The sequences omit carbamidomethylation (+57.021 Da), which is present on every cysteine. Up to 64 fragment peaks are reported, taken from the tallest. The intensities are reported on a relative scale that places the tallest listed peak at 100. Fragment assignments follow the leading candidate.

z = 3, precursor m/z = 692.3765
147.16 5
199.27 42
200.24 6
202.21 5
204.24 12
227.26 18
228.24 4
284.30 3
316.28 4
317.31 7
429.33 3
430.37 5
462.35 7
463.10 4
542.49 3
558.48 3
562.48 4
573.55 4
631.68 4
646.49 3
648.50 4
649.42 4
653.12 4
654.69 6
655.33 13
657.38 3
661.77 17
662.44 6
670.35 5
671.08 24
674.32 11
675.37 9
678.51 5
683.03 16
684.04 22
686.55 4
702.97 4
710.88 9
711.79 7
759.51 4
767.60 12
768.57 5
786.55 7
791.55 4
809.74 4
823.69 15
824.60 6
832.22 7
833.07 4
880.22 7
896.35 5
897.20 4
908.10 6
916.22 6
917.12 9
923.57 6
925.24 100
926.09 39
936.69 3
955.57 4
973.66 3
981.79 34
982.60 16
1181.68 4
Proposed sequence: not identified

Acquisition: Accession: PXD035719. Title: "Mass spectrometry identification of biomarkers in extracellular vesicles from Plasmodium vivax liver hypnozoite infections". For digestion, trypsin was used. Spectra from Orbitrap Fusion Lumos, fragmentation method HCD. Fragment masses are of low resolution, good to about 0.5 m/z.